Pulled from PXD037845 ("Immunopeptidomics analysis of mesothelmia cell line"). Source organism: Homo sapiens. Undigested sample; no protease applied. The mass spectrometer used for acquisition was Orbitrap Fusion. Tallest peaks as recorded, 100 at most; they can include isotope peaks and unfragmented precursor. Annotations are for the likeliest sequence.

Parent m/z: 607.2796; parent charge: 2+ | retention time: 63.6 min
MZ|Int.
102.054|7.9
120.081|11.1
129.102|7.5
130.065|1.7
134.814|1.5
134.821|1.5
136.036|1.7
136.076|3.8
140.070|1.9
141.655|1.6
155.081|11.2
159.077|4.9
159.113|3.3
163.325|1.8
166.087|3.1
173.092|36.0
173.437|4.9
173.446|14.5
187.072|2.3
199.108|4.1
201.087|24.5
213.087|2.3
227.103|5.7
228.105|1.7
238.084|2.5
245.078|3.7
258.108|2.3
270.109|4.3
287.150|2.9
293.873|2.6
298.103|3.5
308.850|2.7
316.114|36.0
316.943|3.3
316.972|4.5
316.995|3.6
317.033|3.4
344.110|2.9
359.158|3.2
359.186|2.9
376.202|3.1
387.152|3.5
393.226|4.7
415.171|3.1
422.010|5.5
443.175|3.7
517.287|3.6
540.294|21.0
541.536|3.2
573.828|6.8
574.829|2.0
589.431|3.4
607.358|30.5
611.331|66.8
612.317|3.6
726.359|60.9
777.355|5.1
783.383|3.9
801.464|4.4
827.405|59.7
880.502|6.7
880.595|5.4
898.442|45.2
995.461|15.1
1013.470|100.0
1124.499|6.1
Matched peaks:
166.087  y1 +F
393.226  y3 +RA
540.294  y4 +F
611.331  y5 +A
726.359  y6 +D
827.405  y7 +T
898.442  y8 +A
1013.470  y9 +D
201.087  b2 +AE
316.114  b3 +D
387.152  b4 +A
376.202  y3-NH3
995.461  y9-H2O
1124.499  y10-H2O
298.103  b3-H2O
173.092  a2
359.158  a4
159.077  internal-DA-CO
187.072  internal-DA
245.078  internal-ED
102.054  Imm-E
120.081  Imm-F
Potential peptides:
1. AEDATDAFRAF 99%
Formula: C53H76N14O19
Theoretical neutral mass: 1212.5411 Da
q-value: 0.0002
Protein match: Fatty acid desaturase 3 (FADS3, Q9Y5Q0)
Location: 67-77
Order not fixed by the main ion series: A1-E2, R9-A10